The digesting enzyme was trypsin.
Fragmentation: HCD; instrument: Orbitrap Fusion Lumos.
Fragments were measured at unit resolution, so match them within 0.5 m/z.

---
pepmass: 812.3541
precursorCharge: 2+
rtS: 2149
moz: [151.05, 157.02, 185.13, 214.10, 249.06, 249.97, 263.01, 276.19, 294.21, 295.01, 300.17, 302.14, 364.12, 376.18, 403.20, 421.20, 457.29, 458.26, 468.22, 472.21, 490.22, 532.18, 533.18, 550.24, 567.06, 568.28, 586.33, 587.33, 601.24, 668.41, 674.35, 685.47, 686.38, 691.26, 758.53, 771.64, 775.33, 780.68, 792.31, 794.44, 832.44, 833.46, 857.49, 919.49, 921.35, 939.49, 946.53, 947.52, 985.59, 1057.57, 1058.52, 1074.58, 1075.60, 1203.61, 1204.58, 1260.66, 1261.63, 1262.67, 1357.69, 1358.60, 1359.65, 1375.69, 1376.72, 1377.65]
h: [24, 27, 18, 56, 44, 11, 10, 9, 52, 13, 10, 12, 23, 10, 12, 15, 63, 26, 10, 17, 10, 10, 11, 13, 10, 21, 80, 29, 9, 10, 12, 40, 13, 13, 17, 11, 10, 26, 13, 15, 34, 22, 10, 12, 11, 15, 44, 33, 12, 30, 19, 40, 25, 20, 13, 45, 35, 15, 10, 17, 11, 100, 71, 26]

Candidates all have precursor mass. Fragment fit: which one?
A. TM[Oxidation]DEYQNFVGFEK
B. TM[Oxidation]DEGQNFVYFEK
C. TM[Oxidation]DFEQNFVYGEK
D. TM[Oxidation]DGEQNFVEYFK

Which one? D, TM[Oxidation]DGEQNFVEYFK. A count of matched b and y ions gives 6 for A, 13 for B, 5 for C and 16 for D.

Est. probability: 99%
Fragment assignments:
* 1375.69 = y11
* 586.33 = y4
* 1376.72 = y11 isotope
* 457.29 = y3
* 294.21 = y2
* 1260.66 = y10
* 946.53 = y7
* 249.06 = b2
* 685.47 = y5
* 1074.58 = y8
* 1261.63 = y10 isotope
* 832.44 = y6
* 947.52 = y7 isotope
* 1057.57 = y8-NH3
* 587.33 = y4 isotope
* 458.26 = y3 isotope
* 1075.60 = y8 isotope
* 364.12 = b3
* 833.46 = y6 isotope
* 568.28 = y4-H2O
* 1203.61 = y9
* 1058.52 = y8-NH3 isotope
* 1358.60 = y11-NH3
* 421.20 = b4
* 939.49 = b8
* 550.24 = b5
* 792.31 = b7
* 686.38 = y5 isotope
* 1204.58 = y9 isotope
* 403.20 = b4-H2O
* 1359.65 = y11-NH3 isotope
* 921.35 = b8-H2O
* 668.41 = y5-NH3
* 532.18 = b5-H2O
* 775.33 = b7-NH3
* 1357.69 = y11-H2O
* 276.19 = y2-H2O